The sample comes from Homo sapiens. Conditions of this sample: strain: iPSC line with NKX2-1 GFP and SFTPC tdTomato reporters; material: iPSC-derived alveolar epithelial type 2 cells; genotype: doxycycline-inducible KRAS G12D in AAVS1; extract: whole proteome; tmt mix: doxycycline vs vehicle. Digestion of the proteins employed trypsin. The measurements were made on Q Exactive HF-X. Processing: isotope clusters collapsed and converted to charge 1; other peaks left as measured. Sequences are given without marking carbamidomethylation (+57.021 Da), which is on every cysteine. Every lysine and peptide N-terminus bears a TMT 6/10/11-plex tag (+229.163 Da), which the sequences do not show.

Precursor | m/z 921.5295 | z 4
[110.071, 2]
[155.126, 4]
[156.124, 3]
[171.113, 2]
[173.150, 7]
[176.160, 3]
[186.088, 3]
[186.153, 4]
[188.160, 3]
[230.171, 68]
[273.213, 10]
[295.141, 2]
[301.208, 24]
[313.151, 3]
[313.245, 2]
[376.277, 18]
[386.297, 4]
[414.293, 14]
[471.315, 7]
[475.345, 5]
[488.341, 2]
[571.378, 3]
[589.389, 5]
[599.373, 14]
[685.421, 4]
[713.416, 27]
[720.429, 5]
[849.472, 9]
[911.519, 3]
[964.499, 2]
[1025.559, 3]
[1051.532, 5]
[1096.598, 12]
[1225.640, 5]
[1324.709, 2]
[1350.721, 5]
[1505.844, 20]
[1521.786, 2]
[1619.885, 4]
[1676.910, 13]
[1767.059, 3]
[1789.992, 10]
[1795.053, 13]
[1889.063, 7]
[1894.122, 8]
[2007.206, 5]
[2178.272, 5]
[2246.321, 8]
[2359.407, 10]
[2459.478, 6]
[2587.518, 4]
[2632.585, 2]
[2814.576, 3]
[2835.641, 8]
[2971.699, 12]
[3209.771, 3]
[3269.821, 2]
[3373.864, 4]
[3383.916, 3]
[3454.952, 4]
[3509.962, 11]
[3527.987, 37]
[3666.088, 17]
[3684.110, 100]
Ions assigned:
| m/z | ion |
|---|---|
| 171.113 | internal-LG |
| 186.088 | internal-GQ |
| 230.171 | whole tag |
| 273.213 | a1 |
| 295.141 | internal-NPT-18 |
| 301.208 | b1 |
| 313.151 | internal-NPT |
| 376.277 | y1 |
| 386.297 | a2 |
| 414.293 | b2 |
| 471.315 | b3 |
| 475.345 | y2 |
| 571.378 | y3-18 |
| 589.389 | y3 |
| 599.373 | b4 |
| 685.421 | a5 |
| 713.416 | b5 |
| 720.429 | y4 |
| 849.472 | y5 |
| 911.519 | b7 |
| 964.499 | y6 |
| 1025.559 | b8 |
| 1051.532 | y7 |
| 1096.598 | b9 |
| 1225.640 | b10 |
| 1324.709 | b11 |
| 1505.844 | y9 |
| 1619.885 | y10 |
| 1676.910 | y11 |
| 1767.059 | a13 |
| 1789.992 | y12 |
| 1795.053 | b13 |
| 1889.063 | y13 |
| 1894.122 | b14 |
| 2007.206 | b15 |
| 2178.272 | b17 |
| 2246.321 | y14 |
| 2359.407 | y15 |
| 2587.518 | y17 |
| 2632.585 | b19 |
| 3269.821 | y24 |
Proposed sequence: ALGQNPTNAEVLKVLGNPKSDEMNVK, probability 99%
Elemental formula: C150[13C]16H280N38[15N]4O48S
Matched intensity: 60%
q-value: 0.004
Precursor neutral mass: 3682.089 Da